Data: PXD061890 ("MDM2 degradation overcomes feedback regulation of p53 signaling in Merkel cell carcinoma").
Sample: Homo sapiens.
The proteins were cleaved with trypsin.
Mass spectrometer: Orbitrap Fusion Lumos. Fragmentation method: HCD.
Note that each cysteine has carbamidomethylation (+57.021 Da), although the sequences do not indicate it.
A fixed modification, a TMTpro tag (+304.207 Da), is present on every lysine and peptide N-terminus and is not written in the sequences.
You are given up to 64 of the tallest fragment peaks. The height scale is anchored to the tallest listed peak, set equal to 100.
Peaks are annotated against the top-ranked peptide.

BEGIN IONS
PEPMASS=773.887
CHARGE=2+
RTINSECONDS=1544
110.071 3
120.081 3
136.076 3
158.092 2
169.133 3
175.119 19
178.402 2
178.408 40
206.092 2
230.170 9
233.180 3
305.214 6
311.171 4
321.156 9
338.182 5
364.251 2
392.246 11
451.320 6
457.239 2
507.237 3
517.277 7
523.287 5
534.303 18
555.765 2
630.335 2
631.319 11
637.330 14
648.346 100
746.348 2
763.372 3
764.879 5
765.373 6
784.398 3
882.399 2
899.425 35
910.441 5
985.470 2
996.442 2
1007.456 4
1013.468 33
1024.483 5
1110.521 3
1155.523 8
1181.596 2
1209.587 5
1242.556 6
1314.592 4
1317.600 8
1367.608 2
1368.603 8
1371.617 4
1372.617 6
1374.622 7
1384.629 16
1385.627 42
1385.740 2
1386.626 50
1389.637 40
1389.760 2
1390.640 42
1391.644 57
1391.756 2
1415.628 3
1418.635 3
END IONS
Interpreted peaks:
175.119,y1 +R
338.182,y2 +Y
534.303,y4 +PV
648.346,y5 +N
763.372,y6 +D
910.441,y7 +F
1024.483,y8 +N
1155.523,y9 +M
392.246,b1 +S
523.287,b2 +M
637.330,b3 +N
784.398,b4 +F
899.425,b5 +D
1013.468,b6 +N
1110.521,b7 +P
1209.587,b8 +V
158.092,y1-NH3
321.156,y2-NH3
517.277,y4-NH3
631.319,y5-NH3
746.348,y6-NH3
1007.456,y8-NH3
882.399,b5-NH3
996.442,b6-NH3
364.251,a1
985.470,a6
1181.596,a8
764.879,p-H2O++
765.373,p-NH3++
311.171,internal NPV
120.081,F immonium
136.076,Y immonium
305.214,intact tag
Peptide: SMNFDNPVYR (confidence 99%)
Modified residues: only the fixed ones; Calculated monoisotopic mass: 1545.7571 Da; Intensity explained: 47%; Protein: Low-density lipoprotein receptor-related protein 8 (LRP8, Q14114); Location: 858-867; Precursor neutral mass: 1545.759 Da; Stretches of unproven order: none